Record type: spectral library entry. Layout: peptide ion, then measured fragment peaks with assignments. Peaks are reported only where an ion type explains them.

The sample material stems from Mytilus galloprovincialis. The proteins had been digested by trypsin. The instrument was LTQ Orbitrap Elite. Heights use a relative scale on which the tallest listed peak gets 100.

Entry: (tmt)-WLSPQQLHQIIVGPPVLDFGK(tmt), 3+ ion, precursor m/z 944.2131
1158.664/26 [y9]
1101.650/84 [y8]
1082.614/100 [b7]
1004.588/52 [y7]
969.529/100 [b6]
841.461/22 [b5]
695.391/17 [y4]
616.364/55 [b3]
580.361/35 [y3]
433.295/18 [y2]
379.206/15 [internal QLH]
230.169/76 [cleaved tag]
120.080/8 [imm(F)]
110.071/83 [imm(H)]
Posterior probability: 90%

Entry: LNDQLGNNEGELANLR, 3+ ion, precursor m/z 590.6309
1186.583/9 [y11]
901.467/11 [y8]
772.430/100 [y7]
715.407/14 [y6]
697.397/9 [y6-H2O]
586.366/69 [y5]
569.340/6 [y5-NH3]
473.283/71 [y4]
471.218/12 [b4]
454.192/6 [b4-NH3]
415.160/7 [internal GNNE]
402.245/14 [y3]
385.219/9 [y3-NH3]
358.136/10 [internal NDQ]
343.162/19 [b3]
301.115/4 [internal NEG]
300.155/9 [internal GEL]
288.202/7 [y2]
286.114/9 [internal GNN]
271.176/11 [y2-NH3]
244.093/18 [internal DQ]
230.077/9 [internal ND]
228.134/12 [b2]
216.098/5 [internal DQ-CO]
211.108/7 [b2-NH3]
200.139/8 [a2]
187.072/6 [internal EG]
186.087/7 [internal AN]
175.119/38 [y1]
172.071/9 [internal GN]
169.061/4 [internal EG-H2O]
159.076/5 [internal EG-CO]
158.092/7 [y1-NH3]
102.055/36 [imm(E)]
101.071/8 [imm(Q)]
Posterior probability: 99%